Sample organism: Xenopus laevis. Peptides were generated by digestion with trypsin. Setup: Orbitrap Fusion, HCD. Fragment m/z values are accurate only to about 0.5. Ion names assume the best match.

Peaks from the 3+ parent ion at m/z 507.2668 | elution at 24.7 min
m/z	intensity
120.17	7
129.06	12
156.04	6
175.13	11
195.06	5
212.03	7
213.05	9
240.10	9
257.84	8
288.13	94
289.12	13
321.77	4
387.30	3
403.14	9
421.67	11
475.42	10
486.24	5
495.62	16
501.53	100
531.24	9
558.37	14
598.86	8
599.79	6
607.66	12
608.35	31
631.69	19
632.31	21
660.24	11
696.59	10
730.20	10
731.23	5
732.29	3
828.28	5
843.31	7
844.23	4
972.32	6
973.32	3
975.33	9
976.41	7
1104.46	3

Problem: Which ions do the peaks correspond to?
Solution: 120.17 = Imm-F; 175.13 = y_1; 240.10 = b_2-H2O; 288.13 = y_2; 387.30 = y_6++; 403.14 = y_3; 421.67 = b_7-H2O++ or y_10+++; 486.24 = b_8-H2O++; 495.62 = b_8++; 501.53 = parent-H2O+++; 531.24 = y_4; 558.37 = y_9++; 607.66 = b_10-H2O++; 632.31 = y_10++; 660.24 = y_5; 696.59 = y_11++; 730.20 = b_6-NH3; 731.23 = b_6-NH3 isotope; 843.31 = b_7-NH3; 844.23 = b_7-NH3 isotope; 972.32 = b_8-NH3; 973.32 = b_8-NH3 isotope

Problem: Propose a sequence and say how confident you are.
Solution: QEFGREIEKDIR - very high

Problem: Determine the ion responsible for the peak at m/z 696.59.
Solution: m/z 696.59 corresponds to y_11++, i.e. the last 11 residues (EFGREIEKDIR), charge 2+.

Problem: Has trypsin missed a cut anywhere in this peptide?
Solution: 2 found, after R5 and K9.

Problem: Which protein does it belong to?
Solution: Annexin A7 (anxa7, Q92125), residues 324 to 335; the same sequence is also encoded elsewhere (other genes: 1).

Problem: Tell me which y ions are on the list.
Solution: y1, y2, y3, y4, y5, y6, y9, y10 and y11.